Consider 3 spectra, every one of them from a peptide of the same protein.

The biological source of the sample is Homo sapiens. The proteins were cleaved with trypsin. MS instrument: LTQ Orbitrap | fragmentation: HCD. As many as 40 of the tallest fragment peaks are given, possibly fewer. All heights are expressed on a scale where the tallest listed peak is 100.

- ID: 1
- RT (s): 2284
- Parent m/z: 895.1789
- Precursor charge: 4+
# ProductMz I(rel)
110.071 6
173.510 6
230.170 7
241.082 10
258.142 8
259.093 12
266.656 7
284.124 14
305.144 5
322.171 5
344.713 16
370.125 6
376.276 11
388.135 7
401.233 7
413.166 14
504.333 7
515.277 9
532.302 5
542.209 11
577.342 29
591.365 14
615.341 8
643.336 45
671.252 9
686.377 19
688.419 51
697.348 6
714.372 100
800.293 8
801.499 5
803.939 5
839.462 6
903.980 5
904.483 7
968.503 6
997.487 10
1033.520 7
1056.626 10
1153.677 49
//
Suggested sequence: [TMT6plex]-GNNQAPGEEEEEEEEATNTHPPASLPSQK[TMT6plex] (prob. 0.99)
Ions assigned: y1 (376.276), y2 (504.333), y3 (591.365), y4 (688.419), y4(2+) (344.713), y5 (801.499), y8 (1056.626), y9 (1153.677), y9(2+) (577.342), y13(2+) (803.939), y14(2+) (839.462), y15(2+) (903.980), y16(2+) (968.503), b2 (401.233), b3 (515.277), b4 (643.336), b5 (714.372), b8 (997.487), b5-NH3 (697.348), a4 (615.341), a5 (686.377), int(EE-H2O) (241.082), int(EE) (259.093), int(PGE) (284.124), int(EEE-H2O) (370.125), int(EEE) (388.135), int(PGEE) (413.166), int(PGEEE) (542.209), int(PGEEEE) (671.252), imm H (110.071), cleaved tag (230.170), y15(2+)+i (904.483)

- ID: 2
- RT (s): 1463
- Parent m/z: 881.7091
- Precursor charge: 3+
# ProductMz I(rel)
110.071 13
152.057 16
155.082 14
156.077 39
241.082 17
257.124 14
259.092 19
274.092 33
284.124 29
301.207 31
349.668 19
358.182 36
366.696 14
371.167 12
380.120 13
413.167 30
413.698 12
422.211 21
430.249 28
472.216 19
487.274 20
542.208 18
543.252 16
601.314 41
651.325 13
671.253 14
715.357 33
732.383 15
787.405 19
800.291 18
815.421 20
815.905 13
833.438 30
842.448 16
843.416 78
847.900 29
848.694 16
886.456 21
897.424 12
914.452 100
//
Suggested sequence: [TMT6plex]-AEGNNQAPGEEEEEEEEATNTH (prob. 0.99)
Ions assigned: y1 (156.077), y2 (257.124), y3 (371.167), y4 (472.216), y5 (543.252), b1 (301.207), b2 (430.249), b3 (487.274), b4 (601.314), b5 (715.357), b6 (843.416), b7 (914.452), b7-NH3 (897.424), a6 (815.421), a7 (886.456), int(PG) (155.082), int(EE-H2O) (241.082), int(EE) (259.092), int(PGE) (284.124), int(PGEE) (413.167), int(PGEEE) (542.208), int(PGEEEE) (671.253), imm H (110.071)

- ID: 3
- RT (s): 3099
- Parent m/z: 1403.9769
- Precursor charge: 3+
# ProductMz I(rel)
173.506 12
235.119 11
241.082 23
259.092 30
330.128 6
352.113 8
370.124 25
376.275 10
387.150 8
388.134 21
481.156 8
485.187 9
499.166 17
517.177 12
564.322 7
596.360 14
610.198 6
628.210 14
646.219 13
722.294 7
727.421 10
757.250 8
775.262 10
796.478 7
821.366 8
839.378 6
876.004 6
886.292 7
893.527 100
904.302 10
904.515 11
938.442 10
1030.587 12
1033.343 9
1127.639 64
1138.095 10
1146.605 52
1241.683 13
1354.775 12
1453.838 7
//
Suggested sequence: EEEEEEEEEAEAGEEAVPEEEGPTVVLNPHPSLGYK[TMT6plex] (prob. 0.99)
Ions assigned: y1 (376.275), y3 (596.360), y5 (796.478), y6 (893.527), y7 (1030.587), y8 (1127.639), y8(2+) (564.322), y9 (1241.683), y10 (1354.775), y11 (1453.838), y11(2+) (727.421), y14(2+) (876.004), y15(2+) (904.515), y19(2+) (1146.605), b2 (259.092), b3 (388.134), b4 (517.177), b5 (646.219), b6 (775.262), b7 (904.302), b8 (1033.343), y19-NH3(2+) (1138.095), b2-H2O (241.082), b3-H2O (370.124), b4-H2O (499.166), b5-H2O (628.210), b6-H2O (757.250), b7-H2O (886.292), int(PH) (235.119), int(EEA) (330.128), int(EAGE) (387.150), int(PEEE) (485.187)

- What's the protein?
  Chromogranin-A (CHGA, P10645).

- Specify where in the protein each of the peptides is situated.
  AEGNNQAPGEEEEEEEEATNTH (163-184), GNNQAPGEEEEEEEEATNTHPPASLPSQK (165-193), EEEEEEEEEAEAGEEAVPEEEGPTVVLNPHPSLGYK (228-263).

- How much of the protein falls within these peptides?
  Coverage 15% (67/457 residues).